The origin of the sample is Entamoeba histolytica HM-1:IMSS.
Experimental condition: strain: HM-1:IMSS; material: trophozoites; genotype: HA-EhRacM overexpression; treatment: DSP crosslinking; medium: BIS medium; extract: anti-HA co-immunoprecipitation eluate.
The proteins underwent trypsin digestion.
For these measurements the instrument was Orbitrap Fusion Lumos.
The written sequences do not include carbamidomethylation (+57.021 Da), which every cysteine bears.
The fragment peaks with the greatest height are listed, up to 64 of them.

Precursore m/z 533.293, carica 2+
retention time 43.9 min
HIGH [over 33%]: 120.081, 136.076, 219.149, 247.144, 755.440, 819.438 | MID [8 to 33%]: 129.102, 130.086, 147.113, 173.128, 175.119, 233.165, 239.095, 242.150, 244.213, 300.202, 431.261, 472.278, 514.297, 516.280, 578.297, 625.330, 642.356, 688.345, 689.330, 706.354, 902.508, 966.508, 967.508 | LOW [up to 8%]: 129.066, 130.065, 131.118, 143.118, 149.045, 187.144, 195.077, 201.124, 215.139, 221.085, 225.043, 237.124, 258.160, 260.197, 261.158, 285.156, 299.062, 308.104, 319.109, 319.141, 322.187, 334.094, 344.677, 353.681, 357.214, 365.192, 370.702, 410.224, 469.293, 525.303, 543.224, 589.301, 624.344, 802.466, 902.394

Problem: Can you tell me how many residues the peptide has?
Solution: It contains 9 residues.

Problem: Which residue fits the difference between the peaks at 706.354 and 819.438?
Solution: Taking the difference yields 113.084, in agreement with leucine or isoleucine (L/I), residue mass 113.084.

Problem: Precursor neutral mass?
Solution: The calculation (m/z − 1.00728) × 2 returns 1064.571 Da.

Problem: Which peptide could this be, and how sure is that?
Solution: VFIQM[Oxidation]GNIK (confident, 99%)

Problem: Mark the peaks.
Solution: {"Imm-F": 120.081, "y1-18": 129.102, "y1-17": 130.086, "y1": 147.113, "a2": 219.149, "internal FI-28": 233.165, "internal IQ": 242.150, "b2": 247.144, "y2": 260.197, "internal FI": 261.158, "internal GNI": 285.156, "internal M[Oxidation]GN": 319.109, "y6(2+)": 353.681, "y3-17": 357.214, "y7(2+)": 410.224, "y4": 431.261, "y5-64": 514.297, "y5": 578.297, "y6-64": 642.356, "y6-17": 689.330, "y6": 706.354, "y7-64": 755.440, "y7": 819.438, "y8-64": 902.508, "y8": 966.508, "y8 M+1": 967.508}

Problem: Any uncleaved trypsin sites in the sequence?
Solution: No missed cleavages.

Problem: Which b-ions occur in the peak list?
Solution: b2.

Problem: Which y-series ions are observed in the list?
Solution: y1, y2, y4, y5, y6, y7 and y8.

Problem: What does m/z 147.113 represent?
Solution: The ion observed at m/z 147.113 is y1. It represents the last residue (K), charge 1+.